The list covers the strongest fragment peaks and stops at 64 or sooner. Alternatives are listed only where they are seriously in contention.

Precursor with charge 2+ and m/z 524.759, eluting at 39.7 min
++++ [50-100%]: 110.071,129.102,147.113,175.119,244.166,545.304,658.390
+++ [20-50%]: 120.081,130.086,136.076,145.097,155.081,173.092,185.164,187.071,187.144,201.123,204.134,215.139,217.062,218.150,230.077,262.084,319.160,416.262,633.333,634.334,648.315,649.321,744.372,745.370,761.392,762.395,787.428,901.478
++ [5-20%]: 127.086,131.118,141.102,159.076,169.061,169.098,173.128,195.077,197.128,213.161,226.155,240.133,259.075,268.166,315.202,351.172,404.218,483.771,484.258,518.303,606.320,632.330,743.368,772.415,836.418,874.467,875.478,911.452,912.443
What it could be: {"M(+15.99)NELEQLR": "99%"}
Elemental formula: C42H73N13O16S
Bonds covered: 6 of 7
Protein match: Transaldolase (tal, Q1LLK8)
Protein's organism: Cupriavidus metallidurans
Precursor neutral mass: 1047.503 Da
Order taken from the database: Q6-L7
Assigned peaks: 175.119: y1 | 658.390: y5 | 545.304: y4 | 787.428: y6 | 416.262: y3 | 262.084: b2 | 901.478: y7

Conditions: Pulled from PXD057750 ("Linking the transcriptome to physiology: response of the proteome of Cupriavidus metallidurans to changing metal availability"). Source organism: Cupriavidus metallidurans CH34. Sample details: medium: Tris-buffered mineral salt medium with sodium gluconate. Protein digestion was performed with trypsin. MS/MS on Orbitrap Exploris 480, fragmentation by HCD.